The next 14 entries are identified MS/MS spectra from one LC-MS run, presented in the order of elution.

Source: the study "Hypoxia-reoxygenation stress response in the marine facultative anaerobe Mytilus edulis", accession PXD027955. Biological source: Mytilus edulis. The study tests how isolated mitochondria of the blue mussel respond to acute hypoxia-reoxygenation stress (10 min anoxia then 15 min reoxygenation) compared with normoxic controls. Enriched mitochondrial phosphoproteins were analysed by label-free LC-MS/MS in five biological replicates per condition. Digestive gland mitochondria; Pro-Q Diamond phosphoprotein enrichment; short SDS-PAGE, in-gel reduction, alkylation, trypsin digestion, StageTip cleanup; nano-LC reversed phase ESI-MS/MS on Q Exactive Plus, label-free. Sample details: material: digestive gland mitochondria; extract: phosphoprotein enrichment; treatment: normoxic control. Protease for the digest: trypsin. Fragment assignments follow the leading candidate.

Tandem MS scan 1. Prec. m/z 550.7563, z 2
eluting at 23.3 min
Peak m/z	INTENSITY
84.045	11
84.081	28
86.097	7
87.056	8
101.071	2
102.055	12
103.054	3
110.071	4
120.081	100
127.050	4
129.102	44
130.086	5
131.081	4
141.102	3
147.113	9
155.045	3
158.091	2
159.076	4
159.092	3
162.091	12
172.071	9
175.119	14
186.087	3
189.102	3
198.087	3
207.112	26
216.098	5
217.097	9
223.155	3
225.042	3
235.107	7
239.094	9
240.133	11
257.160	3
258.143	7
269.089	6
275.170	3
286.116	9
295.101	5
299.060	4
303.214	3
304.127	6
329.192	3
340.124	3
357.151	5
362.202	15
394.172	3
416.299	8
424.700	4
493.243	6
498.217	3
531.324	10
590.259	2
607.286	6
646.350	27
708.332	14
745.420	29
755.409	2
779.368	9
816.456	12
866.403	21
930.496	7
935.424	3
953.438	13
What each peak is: Imm-Q-NH3 = 84.045; Imm-K-NH3 = 84.081; Imm-N = 87.056; Imm-Q = 101.071; Imm-F = 120.081; y1-H2O = 129.102; y1-NH3 = 130.086; int. SA-CO = 131.081; y1 = 147.113; int. SA = 159.076; int. TN-H2O = 198.087; a2 = 207.112; int. TN = 216.098; b2-H2O = 217.097; b2 = 235.107; y2-H2O = 257.160; y2-NH3 = 258.143; y2 = 275.170; b3-H2O = 304.127; y3 = 362.202; y8-H2O++ = 424.700; y4 = 493.243; b6-H2O = 590.259; y5 = 607.286; y6 = 708.332; y7 = 779.368; y8 = 866.403; y9-H2O = 935.424; y9 = 953.438
Proposed sequence: FSSATNMSQK
Probability: 0.99
Formula: C45H73N13O17S | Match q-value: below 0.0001 | Protein: Major facilitator superfamily domain-containing protein 10 (MEDL_15853, A0A8S3R271) | Residues the ladder does not order: none
Looks chimeric with: GNNAVDDIKR, charge 2, m/z 551.29; its peaks: b2 = 172.071; y1 = 175.119; b3 = 286.116; y2 = 303.214; b4 = 357.151; y3 = 416.299; y4 = 531.324; y5 = 646.350; y6 = 745.420; y7 = 816.456; y8 = 930.496

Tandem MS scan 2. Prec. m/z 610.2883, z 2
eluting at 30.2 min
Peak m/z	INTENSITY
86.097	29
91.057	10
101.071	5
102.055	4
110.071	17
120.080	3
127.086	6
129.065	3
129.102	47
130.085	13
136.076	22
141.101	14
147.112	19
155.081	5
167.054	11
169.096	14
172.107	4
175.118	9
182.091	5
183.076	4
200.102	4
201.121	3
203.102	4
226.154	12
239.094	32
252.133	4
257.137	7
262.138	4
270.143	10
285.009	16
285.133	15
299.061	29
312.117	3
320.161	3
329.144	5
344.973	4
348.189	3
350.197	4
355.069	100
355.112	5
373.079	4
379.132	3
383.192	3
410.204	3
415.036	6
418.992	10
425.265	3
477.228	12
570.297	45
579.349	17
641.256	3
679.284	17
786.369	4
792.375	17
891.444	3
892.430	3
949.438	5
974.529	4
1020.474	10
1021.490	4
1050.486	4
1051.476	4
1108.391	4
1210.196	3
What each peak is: Imm-L/I = 86.097; a1 = 101.071; Imm-E = 102.055; y1-H2O = 129.102; y1-NH3 = 130.085; y1 = 147.112; a2 = 172.107; b2-H2O = 182.091; b2-NH3 = 183.076; b2 = 200.102; y2 = 262.138; b3-NH3 = 312.117; b3 = 329.144; b4-H2O = 410.204; y4 = 477.228; y6 = 679.284; y7 = 792.375; y8 = 891.444; y9 = 1020.474
Proposed sequence: QAEVLSDSQDK
Probability: 0.90
Formula: C49H82N14O22 | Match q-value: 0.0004 | Protein: TRAPPC12 (MEDL_40663, A0A8S3TB58) | Residues the ladder does not order: Q1-A2, S6-D7, S8-Q9

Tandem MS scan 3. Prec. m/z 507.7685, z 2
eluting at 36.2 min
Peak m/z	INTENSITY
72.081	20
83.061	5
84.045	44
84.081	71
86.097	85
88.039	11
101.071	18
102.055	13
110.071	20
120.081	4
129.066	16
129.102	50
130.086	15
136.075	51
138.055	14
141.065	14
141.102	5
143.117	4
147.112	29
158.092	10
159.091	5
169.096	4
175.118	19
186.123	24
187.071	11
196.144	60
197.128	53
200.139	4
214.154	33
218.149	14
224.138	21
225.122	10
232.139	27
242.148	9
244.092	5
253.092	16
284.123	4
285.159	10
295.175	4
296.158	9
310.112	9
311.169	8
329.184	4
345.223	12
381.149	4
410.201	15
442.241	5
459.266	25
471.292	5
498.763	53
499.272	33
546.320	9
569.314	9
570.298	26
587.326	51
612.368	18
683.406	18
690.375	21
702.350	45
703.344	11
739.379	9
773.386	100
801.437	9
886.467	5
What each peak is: Imm-Q-NH3 = 84.045; Imm-L/I = 86.097; Imm-D = 88.039; a1 = 101.071; y1-NH3 = 158.092; y1 = 175.118; int. AD = 187.071; a2 = 214.154; b2-H2O = 224.138; b2-NH3 = 225.122; y2 = 232.139; b2 = 242.148; int. DQ = 244.092; b3-H2O = 295.175; b3-NH3 = 296.158; y3 = 345.223; b4-H2O = 410.201; y4-NH3 = 442.241; y4 = 459.266; precursor-H2O++ = 498.763; y5-NH3 = 570.298; y5 = 587.326; y6 = 702.350; y7 = 773.386; y8 = 886.467
Proposed sequence: QLADQNLGR
Probability: 0.99
Formula: C41H71N15O15 | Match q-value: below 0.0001 | Residues the ladder does not order: none

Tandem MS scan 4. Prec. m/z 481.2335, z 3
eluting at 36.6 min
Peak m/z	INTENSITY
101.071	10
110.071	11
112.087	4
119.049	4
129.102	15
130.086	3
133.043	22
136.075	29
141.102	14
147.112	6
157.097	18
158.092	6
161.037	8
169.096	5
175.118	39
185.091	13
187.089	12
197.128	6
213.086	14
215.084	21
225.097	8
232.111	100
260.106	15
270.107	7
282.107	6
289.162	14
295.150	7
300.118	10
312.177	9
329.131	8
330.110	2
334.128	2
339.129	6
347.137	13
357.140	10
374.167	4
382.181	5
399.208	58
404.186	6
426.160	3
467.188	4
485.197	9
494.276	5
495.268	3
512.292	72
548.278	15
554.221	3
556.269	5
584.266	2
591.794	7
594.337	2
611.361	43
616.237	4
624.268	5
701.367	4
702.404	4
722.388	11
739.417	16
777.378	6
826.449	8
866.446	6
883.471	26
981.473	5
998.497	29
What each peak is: Imm-Q = 101.071; Imm-H = 110.071; Imm-R-NH3 = 112.087; a1 = 133.043; int. SP-CO = 157.097; y1-NH3 = 158.092; y1 = 175.118; int. SP = 185.091; int. PD = 213.086; int. SH = 225.097; a2 = 232.111; b2 = 260.106; int. PDG = 270.107; int. SPD-H2O = 282.107; y2-NH3 = 295.150; int. SPD = 300.118; y2 = 312.177; b3 = 347.137; int. SPDG = 357.140; y3-NH3 = 382.181; y3 = 399.208; int. PDGSQ = 485.197; y4-H2O = 494.276; y4-NH3 = 495.268; y4 = 512.292; y10++ = 548.278; int. PDGSQV = 584.266; y11++ = 591.794; y5-NH3 = 594.337; y5 = 611.361; b6 = 616.237; y6-NH3 = 722.388; y6 = 739.417; y7 = 826.449; y8-NH3 = 866.446; y8 = 883.471; y9-NH3 = 981.473; y9 = 998.497
Proposed sequence: C(+57.02)VSPDGSQVISHR
Probability: 0.99
Formula: C58H96N20O21S | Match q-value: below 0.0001 | Protein: Protein 4.1 homolog,Cytoskeletal protein 4.1,Band 4.1-like protein 1,Band 4.1-like protein 2,Protein 4.1,Band 4.1-like protein 3 (MEDL_32026, A0A8S3SC82) | Residues the ladder does not order: C1-V2

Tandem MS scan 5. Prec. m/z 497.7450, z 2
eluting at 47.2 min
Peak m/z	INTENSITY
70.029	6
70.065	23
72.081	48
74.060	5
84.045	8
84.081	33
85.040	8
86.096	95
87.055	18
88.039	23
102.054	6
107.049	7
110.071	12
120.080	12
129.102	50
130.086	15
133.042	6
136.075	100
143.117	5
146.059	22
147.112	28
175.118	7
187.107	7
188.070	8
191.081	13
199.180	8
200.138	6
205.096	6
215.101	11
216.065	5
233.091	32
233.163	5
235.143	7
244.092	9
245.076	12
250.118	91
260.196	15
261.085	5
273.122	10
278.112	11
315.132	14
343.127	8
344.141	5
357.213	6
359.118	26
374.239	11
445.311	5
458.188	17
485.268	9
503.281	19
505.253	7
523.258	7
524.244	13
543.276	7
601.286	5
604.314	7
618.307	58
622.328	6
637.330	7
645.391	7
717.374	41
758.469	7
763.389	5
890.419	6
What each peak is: Imm-V = 72.081; Imm-E-H2O = 84.045; Imm-K-NH3 = 84.081; Imm-L/I = 86.096; a1 = 87.055; Imm-D = 88.039; Imm-E = 102.054; y1-H2O = 129.102; y1-NH3 = 130.086; Imm-Y = 136.075; y1 = 147.112; int. VD-CO = 187.107; int. VD = 215.101; int. EN = 244.092; int. DE = 245.076; a2 = 250.118; y2 = 260.196; b2-NH3 = 261.085; b2 = 278.112; int. VDE = 344.141; y3-NH3 = 357.213; int. DEN = 359.118; y3 = 374.239; int. VDEN = 458.188; y4-H2O = 485.268; y4 = 503.281; y5-NH3 = 601.286; y5 = 618.307; y6 = 717.374
Proposed sequence: NYVDENIK
Probability: 0.99
Formula: C43H67N11O16 | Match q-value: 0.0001 | Protein: phosphoenolpyruvate carboxykinase (GTP) (MEDL_62346, A0A8S3VAP4) | Residues the ladder does not order: N1-Y2
Looks chimeric with: VHNATVILAEGLKK, charge 3, m/z 498.30; its peaks: y4 = 445.311; b5 = 523.258; b6 = 622.328; y6 = 645.391; y7 = 758.469

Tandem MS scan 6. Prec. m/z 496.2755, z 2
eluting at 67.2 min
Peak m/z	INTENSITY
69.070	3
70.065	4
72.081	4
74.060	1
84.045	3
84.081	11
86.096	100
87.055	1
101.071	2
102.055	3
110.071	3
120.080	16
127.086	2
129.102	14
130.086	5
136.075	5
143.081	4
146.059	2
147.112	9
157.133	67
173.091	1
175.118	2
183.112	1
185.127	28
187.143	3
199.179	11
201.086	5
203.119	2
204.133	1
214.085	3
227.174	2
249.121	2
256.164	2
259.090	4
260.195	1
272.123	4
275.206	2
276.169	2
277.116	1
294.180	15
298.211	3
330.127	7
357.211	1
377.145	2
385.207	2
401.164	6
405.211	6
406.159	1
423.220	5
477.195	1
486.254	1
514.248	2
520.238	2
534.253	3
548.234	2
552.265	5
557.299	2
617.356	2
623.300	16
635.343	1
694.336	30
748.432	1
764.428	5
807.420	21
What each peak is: Imm-E-H2O = 84.045; Imm-K-NH3 = 84.081; Imm-L/I = 86.096; Imm-E = 102.055; Imm-F = 120.080; y1-H2O = 129.102; y1-NH3 = 130.086; int. AA = 143.081; y1 = 147.112; a2 = 157.133; int. AE-CO = 173.091; b2 = 185.127; int. II-CO = 199.179; int. AE = 201.086; int. II = 227.174; int. EF-CO = 249.121; int. IAA = 256.164; int. EE = 259.090; int. AAE = 272.123; y2-H2O = 276.169; int. EF = 277.116; y2 = 294.180; b3 = 298.211; int. AEE = 330.127; int. IAAE = 385.207; int. AAEE = 401.164; y3-H2O = 405.211; int. EEF = 406.159; y3 = 423.220; int. AEEF = 477.195; y4-H2O = 534.253; y4 = 552.265; y5 = 623.300; y6 = 694.336; y7 = 807.420
Proposed sequence: AIIAAEEFK
Probability: 0.99
Formula: C46H74N10O14 | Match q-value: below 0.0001 | Residues the ladder does not order: A1-I2

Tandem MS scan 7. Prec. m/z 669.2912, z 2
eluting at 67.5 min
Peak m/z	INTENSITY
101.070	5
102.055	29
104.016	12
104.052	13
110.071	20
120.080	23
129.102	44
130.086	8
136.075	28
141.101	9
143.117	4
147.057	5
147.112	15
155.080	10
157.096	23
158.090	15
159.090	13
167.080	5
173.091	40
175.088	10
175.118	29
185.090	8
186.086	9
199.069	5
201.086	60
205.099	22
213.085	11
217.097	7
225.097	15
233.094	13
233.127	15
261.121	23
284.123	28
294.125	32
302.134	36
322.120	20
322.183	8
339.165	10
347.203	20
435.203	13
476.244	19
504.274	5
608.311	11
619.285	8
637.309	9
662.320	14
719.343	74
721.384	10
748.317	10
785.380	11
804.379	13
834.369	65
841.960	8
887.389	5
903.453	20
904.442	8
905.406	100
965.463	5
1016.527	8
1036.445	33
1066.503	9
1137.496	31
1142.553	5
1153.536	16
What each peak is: Imm-E = 102.055; Imm-M = 104.052; y1-NH3 = 158.090; Imm-W = 159.090; a2 = 173.091; y1 = 175.118; b2 = 201.086; int. TM-CO = 205.099; int. TM = 233.094; b3-H2O = 284.123; b3 = 302.134; y3 = 347.203; y4 = 476.244; y5 = 662.320; y6 = 719.343; y7 = 834.369; y8-H2O = 887.389; y8 = 905.406; y9 = 1036.445; y10 = 1137.496
Proposed sequence: AETMADGWETAR
Probability: 0.99
Formula: C55H84N16O21S | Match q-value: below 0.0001 | Residues the ladder does not order: A1-E2, T10-A11

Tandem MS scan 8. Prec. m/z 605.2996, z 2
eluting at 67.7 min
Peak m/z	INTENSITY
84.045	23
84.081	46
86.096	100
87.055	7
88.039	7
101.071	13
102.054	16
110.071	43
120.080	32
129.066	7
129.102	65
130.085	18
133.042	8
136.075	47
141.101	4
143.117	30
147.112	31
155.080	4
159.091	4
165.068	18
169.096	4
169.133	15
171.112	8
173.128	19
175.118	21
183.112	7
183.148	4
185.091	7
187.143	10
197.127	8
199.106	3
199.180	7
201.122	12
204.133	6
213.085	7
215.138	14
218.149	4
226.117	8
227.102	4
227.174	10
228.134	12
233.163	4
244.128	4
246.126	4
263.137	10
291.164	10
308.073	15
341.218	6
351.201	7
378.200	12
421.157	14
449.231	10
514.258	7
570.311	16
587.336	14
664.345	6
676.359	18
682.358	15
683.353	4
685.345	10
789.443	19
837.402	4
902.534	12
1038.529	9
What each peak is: Imm-K-NH3 = 84.081; Imm-L/I = 86.096; Imm-N = 87.055; y1-H2O = 129.102; y1-NH3 = 130.085; Imm-C(cam) = 133.042; y1 = 147.112; y2 = 204.133; y3 = 291.164; b2 = 308.073; int. LLN = 341.218; y4 = 378.200; b3 = 421.157; y5 = 449.231; y7 = 676.359; y8 = 789.443; y9 = 902.534
Proposed sequence: M(+15.99)C(+57.02)LLNIASSGK
Probability: 0.99
Formula: C49H88N14O17S2 | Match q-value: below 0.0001 | Protein: Alpha-1,4 glucan phosphorylase (MEDL_3812, A0A8S3PZL0) | Residues the ladder does not order: M1-C2, N5-I6

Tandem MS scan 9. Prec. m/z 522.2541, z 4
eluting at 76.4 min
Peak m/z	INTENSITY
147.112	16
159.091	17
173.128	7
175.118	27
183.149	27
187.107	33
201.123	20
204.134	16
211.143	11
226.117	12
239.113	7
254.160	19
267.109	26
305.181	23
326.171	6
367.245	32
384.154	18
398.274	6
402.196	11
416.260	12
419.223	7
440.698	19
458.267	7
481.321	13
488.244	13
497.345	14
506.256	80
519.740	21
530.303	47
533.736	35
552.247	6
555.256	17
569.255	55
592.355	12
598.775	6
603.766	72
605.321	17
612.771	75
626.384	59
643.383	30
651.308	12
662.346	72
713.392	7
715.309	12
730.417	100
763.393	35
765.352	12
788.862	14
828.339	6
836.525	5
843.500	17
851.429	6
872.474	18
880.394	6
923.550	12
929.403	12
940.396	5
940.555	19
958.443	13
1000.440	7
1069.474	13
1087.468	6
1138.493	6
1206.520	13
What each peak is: y1 = 147.112; Imm-W = 159.091; int. VT-CO = 173.128; y2-NH3 = 187.107; int. VT = 201.123; y2 = 204.134; a2 = 239.113; b2 = 267.109; y3 = 305.181; b6++ = 384.154; y4-NH3 = 402.196; y4 = 419.223; b7++ = 440.698; y5-H2O = 488.244; y5 = 506.256; b8++ = 533.736; b9++ = 569.255; b10-H2O++ = 603.766; y6 = 605.321; b10++ = 612.771; y7 = 662.346; y8 = 763.393; b7 = 880.394; b10-H2O = 1206.520
Proposed sequence: HEDNDRLWASVTGVSNTGK
Probability: 0.99
Formula: C87H136N28O32 | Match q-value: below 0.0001 | Residues the ladder does not order: H1-E2, D3-R6

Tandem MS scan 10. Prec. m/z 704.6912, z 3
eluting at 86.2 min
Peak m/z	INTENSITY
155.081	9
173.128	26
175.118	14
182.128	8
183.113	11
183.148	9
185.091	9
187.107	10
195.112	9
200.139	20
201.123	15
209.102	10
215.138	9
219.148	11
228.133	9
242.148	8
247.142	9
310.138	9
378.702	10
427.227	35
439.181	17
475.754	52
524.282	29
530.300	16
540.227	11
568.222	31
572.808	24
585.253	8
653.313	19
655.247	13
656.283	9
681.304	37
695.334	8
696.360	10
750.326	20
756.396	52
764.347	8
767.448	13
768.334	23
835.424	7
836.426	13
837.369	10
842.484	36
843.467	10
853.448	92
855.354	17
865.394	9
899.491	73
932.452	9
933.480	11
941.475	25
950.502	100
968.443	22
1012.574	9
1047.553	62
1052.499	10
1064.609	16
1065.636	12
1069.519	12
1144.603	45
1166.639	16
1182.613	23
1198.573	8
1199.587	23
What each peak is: a2 = 173.128; y1 = 175.118; b2-H2O = 183.113; int. SP = 185.091; int. VS = 187.107; int. PP = 195.112; b2 = 201.123; int. LQ = 242.148; int. PPD = 310.138; y6++ = 378.702; y7++ = 427.227; int. PPDE = 439.181; y8++ = 475.754; y9++ = 524.282; y4 = 530.300; int. PPDEE = 568.222; y10++ = 572.808; int. PPDEEL = 681.304; y6 = 756.396; y7-NH3 = 836.426; y7 = 853.448; y8-NH3 = 933.480; y8 = 950.502; b9 = 968.443; y9 = 1047.553; y10 = 1144.603
Proposed sequence: TVSPPDEELPPPPPELQNR
Probability: 0.90
Formula: C93H146N24O32 | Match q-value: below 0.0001 | Protein: DLG1 (MEDL_20733, A0A8S3RHZ5) | Residues the ladder does not order: T1-V2, S3-L9, P14-E15, L16-N18

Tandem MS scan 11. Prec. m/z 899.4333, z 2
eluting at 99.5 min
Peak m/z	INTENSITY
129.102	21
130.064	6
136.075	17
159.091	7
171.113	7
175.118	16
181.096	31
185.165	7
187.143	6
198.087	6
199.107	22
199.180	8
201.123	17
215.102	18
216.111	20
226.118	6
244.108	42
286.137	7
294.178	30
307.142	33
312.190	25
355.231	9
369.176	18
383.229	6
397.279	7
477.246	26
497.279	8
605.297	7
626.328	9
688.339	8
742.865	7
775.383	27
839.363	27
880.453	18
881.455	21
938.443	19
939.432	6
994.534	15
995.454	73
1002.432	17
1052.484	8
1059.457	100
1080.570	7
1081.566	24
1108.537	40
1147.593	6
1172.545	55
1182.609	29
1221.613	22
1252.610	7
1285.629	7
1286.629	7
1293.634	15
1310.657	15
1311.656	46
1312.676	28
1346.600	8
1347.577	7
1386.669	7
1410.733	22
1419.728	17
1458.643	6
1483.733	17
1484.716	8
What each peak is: y1-H2O = 129.102; Imm-Y = 136.075; Imm-W = 159.091; a2 = 216.111; b2 = 244.108; int. PTL-H2O = 294.178; y2 = 307.142; int. PTL = 312.190; int. APTL = 383.229; y4 = 477.246; y5 = 605.297; b6 = 626.328; y6-CH4SO = 688.339; y7 = 839.363; y8-CH4SO = 938.443; y9-CH4SO = 995.454; y8 = 1002.432; y9 = 1059.457; y10-CH4SO = 1108.537; y10 = 1172.545; y11 = 1285.629; y11 isotope = 1286.629; y12 = 1386.669; y13-CH4SO = 1419.728; y13 = 1483.733
Proposed sequence: GWAPTLIGYSM(+15.99)QGIC(+57.02)K
Probability: 0.99
Formula: C80H124N20O23S2 | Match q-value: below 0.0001 | Residues the ladder does not order: G1-W2, S10-M11, G13-I14, C15-K16

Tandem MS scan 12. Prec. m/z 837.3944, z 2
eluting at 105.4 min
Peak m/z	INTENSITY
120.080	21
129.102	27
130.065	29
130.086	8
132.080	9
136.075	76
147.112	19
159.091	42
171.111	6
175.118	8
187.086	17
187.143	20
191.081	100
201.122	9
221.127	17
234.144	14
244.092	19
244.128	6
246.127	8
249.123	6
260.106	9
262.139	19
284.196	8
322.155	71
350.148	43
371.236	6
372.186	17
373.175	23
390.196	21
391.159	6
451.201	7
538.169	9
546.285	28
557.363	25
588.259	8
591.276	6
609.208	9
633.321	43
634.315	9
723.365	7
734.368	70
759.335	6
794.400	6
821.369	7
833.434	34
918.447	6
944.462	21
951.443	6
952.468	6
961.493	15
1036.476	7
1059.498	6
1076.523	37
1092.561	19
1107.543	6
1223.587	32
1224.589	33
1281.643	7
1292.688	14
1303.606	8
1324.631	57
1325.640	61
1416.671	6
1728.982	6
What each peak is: Imm-F = 120.080; y1-H2O = 129.102; y1-NH3 = 130.086; Imm-Y = 136.075; y1 = 147.112; Imm-W = 159.091; int. VT = 201.122; int. TF-CO = 221.127; int. DQ = 244.092; y2-H2O = 244.128; int. TF = 249.123; y2 = 262.139; a2 = 322.155; b2 = 350.148; y3-H2O = 372.186; y3-NH3 = 373.175; y3 = 390.196; int. FDQ = 391.159; b3 = 451.201; y5 = 546.285; y6 = 633.321; y7 = 734.368; y8 = 833.434; y9-NH3 = 944.462; y9 = 961.493; y10-NH3 = 1059.498; y10 = 1076.523; y11 = 1223.587; y11 isotope = 1224.589; y12 = 1324.631; y12 isotope = 1325.640
Proposed sequence: YWTFDQVTSGVQDK
Probability: 0.99
Formula: C76H108N18O25 | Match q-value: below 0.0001 | Protein: Fascin (MEDL_43946, A0A8S3TBM3) | Residues the ladder does not order: Y1-W2, G10-V11

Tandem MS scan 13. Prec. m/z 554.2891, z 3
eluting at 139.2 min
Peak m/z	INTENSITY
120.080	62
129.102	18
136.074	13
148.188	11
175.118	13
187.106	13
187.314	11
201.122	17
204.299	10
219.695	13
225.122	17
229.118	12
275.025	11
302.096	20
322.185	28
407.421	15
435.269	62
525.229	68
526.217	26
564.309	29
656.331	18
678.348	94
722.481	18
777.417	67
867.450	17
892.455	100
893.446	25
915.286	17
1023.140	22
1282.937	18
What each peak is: Imm-F = 120.080; y1 = 175.118; int. DI-CO = 201.122; b2-NH3 = 225.122; int. DI = 229.118; int. EGD = 302.096; y2 = 322.185; y3 = 435.269; b5-H2O = 525.229; b5-NH3 = 526.217; y4 = 564.309; b6 = 656.331; y5 = 678.348; y6 = 777.417; y7 = 892.455
Proposed sequence: QLEGDILDVNEIFR
Probability: 0.99
Formula: C73H117N19O25 | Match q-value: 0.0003 | Protein: STX7 (MEDL_38127, A0A8S3T341) | Residues the ladder does not order: Q1-I6

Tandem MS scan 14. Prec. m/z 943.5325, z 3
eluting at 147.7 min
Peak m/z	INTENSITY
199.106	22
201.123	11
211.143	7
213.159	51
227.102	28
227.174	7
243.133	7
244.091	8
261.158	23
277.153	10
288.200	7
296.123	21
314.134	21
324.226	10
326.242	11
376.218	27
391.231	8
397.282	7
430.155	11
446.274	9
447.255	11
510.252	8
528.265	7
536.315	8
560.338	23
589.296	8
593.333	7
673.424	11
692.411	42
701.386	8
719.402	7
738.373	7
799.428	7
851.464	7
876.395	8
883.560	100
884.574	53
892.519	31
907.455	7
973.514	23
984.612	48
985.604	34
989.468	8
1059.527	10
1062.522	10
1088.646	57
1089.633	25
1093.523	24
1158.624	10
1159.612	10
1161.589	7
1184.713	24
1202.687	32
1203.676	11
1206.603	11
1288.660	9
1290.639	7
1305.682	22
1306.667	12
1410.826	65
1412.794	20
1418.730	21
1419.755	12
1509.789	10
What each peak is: b2 = 213.159; int. PES-H2O = 296.123; int. PES = 314.134; int. PLL = 324.226; b3 = 326.242; y3 = 376.218; b4 = 397.282; int. ADNE = 430.155; int. KGFL = 446.274; y4 = 447.255; int. PESLT = 528.265; y5 = 560.338; y6 = 673.424; b13-NH3++ = 701.386; b7-NH3 = 738.373; y8 = 883.560; b9 = 973.514; y9 = 984.612; b11 = 1158.624; y11 = 1184.713; b12-NH3 = 1288.660; b12 = 1305.682; y13 = 1410.826
Proposed sequence: VLLADNEAFKGFLPESLTPLLLATQK
Probability: 0.99
Formula: C132H214N30O38 | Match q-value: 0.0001 | Residues the ladder does not order: V1-L2, D5-F9, K10-G11, P14-E15, S16-L17, P19-L20, T24-K26